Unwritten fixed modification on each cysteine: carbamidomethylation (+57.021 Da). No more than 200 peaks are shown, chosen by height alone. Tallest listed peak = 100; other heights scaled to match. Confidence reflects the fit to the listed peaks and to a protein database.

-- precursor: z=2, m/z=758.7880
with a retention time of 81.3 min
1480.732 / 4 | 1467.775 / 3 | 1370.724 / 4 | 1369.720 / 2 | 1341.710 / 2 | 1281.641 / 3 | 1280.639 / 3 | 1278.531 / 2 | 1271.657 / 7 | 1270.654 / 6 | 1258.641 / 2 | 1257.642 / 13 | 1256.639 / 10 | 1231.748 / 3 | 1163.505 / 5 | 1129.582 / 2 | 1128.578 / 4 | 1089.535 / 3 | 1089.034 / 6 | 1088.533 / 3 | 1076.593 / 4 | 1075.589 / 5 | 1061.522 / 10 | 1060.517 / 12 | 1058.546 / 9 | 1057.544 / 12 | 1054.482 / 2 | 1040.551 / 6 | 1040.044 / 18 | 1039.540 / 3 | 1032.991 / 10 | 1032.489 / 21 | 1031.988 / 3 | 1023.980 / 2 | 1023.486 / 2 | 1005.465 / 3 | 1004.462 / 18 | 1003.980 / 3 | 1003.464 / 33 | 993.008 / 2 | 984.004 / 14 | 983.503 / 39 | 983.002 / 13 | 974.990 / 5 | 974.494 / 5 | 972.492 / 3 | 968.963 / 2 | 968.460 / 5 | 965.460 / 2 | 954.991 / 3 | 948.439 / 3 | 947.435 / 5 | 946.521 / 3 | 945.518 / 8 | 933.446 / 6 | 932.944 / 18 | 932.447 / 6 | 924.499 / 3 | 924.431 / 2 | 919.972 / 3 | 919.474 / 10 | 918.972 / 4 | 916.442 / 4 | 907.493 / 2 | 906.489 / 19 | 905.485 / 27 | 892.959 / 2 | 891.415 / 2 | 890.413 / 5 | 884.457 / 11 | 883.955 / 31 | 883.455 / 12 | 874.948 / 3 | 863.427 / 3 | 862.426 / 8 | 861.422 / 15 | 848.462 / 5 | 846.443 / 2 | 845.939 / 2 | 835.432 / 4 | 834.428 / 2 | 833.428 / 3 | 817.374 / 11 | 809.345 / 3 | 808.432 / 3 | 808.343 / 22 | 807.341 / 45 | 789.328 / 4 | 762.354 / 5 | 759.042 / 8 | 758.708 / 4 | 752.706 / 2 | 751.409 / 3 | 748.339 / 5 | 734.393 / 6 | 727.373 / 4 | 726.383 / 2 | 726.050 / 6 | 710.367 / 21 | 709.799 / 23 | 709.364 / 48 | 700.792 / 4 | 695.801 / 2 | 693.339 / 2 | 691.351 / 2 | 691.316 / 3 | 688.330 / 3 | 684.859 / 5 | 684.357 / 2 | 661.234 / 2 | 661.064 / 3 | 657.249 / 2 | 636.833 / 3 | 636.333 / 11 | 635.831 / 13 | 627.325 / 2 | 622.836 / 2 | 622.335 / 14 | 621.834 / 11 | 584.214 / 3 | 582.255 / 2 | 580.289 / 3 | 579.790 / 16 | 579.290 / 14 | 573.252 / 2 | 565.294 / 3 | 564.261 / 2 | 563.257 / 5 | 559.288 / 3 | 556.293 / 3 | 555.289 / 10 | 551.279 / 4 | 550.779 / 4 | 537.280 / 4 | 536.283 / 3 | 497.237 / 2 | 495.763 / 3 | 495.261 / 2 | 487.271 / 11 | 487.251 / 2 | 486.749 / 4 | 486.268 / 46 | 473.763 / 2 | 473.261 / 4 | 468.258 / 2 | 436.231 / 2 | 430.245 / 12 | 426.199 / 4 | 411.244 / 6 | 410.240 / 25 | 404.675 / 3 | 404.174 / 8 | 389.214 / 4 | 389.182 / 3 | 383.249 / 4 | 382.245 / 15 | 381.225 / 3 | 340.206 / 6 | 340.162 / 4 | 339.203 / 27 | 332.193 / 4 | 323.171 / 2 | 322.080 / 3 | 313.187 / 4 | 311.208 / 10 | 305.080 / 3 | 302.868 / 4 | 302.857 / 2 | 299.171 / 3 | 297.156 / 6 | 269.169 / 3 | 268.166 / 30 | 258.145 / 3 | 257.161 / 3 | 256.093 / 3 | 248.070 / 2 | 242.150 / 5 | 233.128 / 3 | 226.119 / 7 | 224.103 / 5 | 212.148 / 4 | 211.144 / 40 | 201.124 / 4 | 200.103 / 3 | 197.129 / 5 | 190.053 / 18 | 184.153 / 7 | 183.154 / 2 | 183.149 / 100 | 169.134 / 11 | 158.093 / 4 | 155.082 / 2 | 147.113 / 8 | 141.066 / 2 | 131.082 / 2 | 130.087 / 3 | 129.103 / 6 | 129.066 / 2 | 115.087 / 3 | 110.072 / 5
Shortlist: {"S(+79.97)ADCSVEEEPWK": "90%"}
Explained intensity: 6% | Cleavages seen: 8 of 11 | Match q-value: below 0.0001 | Source protein: Excitatory amino acid transporter 2 (SLC1A2, P43004) | Protein positions: 560-571 | Taxon: Homo sapiens | Order not fixed by the main ion series: S1-A2, C4-S5, P10-W11
Fragment assignments: y1-H2O at 129.103 | y1-NH3 at 130.087 | b2-H3PO4 at 141.066 | y1 at 147.113 | b3-H3PO4 at 256.093 | y3 at 430.245 | y4 at 559.288 | y9-H2O++ at 573.252 | y9++ at 582.255 | y5 at 688.330 | p-H3PO4++ at 709.799 | y6 at 817.374 | y7 at 916.442 | y9 at 1163.505 | y10 at 1278.531

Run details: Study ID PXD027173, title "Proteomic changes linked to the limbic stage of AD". This one is from Homo sapiens. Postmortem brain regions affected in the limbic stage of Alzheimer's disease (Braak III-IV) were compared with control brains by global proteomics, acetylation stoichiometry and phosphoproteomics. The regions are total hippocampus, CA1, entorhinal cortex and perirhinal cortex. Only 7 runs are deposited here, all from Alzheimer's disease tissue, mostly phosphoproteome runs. The proteins had been digested by trypsin. Acquisition details: instrument Q Exactive HF, fragmentation HCD.